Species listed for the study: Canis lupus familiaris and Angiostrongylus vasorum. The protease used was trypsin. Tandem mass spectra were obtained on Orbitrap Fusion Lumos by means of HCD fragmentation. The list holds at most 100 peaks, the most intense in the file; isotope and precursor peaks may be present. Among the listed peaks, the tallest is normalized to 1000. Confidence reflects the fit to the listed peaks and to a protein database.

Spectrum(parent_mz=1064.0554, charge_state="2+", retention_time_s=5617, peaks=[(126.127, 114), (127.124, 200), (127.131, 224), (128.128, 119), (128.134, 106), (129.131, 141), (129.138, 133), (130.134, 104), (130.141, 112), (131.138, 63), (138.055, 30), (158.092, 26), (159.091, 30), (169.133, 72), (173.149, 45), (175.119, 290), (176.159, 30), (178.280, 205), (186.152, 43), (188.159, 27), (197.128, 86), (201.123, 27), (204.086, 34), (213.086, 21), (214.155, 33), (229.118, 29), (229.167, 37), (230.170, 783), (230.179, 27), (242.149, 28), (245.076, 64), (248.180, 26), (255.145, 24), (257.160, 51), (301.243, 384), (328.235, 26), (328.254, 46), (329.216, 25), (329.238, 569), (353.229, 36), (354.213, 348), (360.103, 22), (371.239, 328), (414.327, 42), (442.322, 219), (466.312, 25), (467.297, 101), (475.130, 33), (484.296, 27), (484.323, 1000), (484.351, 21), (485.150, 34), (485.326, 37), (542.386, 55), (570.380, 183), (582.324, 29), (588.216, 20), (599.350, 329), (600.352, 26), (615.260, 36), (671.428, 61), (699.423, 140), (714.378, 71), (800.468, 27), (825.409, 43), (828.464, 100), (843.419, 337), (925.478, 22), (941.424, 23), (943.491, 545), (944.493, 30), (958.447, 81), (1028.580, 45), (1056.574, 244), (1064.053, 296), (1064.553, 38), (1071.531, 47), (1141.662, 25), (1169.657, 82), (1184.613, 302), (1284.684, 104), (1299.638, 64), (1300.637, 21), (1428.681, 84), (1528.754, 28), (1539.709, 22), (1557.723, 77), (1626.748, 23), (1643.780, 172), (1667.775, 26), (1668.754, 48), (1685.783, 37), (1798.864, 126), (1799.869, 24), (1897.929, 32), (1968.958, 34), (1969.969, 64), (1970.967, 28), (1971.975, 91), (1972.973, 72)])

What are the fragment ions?
175.119 y1 | 371.239 y3 | 484.323 y4 | 599.350 y5 | 714.378 y6 | 843.419 y7 | 958.447 y8 | 1071.531 y9 | 1184.613 y10 | 1299.638 y11 | 1428.681 y12 | 1557.723 y13 | 1685.783 y14 | 1798.864 y15 | 329.238 b1 | 442.322 b2 | 570.380 b3 | 699.423 b4 | 828.464 b5 | 943.491 b6 | 1056.574 b7 | 1169.657 b8 | 1284.684 b9 | 1528.754 b11 | 1643.780 b12 | 158.092 y1-NH3 | 257.160 y2-NH3 | 353.229 y3-H2O | 354.213 y3-NH3 | 466.312 y4-H2O | 467.297 y4-NH3 | 582.324 y5-NH3 | 825.409 y7-H2O | 941.424 y8-NH3 | 1539.709 y13-H2O | 1667.775 y14-H2O | 1668.754 y14-NH3 | 925.478 b6-H2O | 1626.748 b12-NH3 | 301.243 a1 | 414.327 a2 | 542.386 a3 | 671.428 a4 | 800.468 a5 | 1028.580 a7 | 1141.662 a8 | 1064.053 parent 2+ | 169.133 int PV-CO | 197.128 int PV | 201.123 int DL-CO | 214.155 int LQ-CO | 229.118 int DL | 242.149 int LQ | 245.076 int ED | 360.103 int DED | 475.130 int DEDD | 230.170 tag ion | 126.127 reporter | 127.124 reporter | 127.131 reporter | 128.128 reporter | 128.134 reporter | 129.131 reporter | 129.138 reporter | 130.134 reporter | 130.141 reporter | 131.138 reporter | 485.326 y4 M+1 | 600.352 y5 M+1 | 944.493 b6 M+1 | 1064.553 parent 2+ M+1 | 1300.637 y11 M+1 | 1799.869 y15 M+1

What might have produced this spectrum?
(tmt)-VLQEEDLIDEDDIPVR
Assignment confidence: 0.99

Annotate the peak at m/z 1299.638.
Assignment for m/z 1299.638: y11, i.e. the last 11 residues (DLIDEDDIPVR), charge 1+.

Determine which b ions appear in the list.
b1, b2, b3, b4, b5, b6, b7, b8, b9, b11 and b12.

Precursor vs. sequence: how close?
theoretical_mz=1064.0546; error=+0.8 ppm.

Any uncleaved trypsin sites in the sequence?
No, none.